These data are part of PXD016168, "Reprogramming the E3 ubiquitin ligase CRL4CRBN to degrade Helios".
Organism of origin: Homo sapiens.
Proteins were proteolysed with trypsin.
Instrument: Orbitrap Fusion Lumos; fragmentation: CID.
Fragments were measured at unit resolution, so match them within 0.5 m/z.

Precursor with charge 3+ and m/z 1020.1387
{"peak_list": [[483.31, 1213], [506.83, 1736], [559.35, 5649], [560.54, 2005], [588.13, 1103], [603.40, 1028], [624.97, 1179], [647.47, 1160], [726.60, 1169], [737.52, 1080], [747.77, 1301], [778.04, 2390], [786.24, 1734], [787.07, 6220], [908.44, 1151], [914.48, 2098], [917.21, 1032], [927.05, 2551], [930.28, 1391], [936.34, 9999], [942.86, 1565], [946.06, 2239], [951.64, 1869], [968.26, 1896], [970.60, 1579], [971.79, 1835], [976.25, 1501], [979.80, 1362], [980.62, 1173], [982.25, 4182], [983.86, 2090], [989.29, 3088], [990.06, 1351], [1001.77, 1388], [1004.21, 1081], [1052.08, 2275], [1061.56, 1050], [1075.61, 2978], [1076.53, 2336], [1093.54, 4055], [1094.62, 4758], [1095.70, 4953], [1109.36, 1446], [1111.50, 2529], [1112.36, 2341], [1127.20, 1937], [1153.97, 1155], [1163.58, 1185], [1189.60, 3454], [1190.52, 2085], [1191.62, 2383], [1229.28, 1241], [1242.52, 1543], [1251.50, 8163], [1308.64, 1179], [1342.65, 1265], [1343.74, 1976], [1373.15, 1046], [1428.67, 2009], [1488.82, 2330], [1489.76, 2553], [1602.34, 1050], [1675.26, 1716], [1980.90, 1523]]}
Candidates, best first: no peptide assigned
Observed mass: 3057.394 Da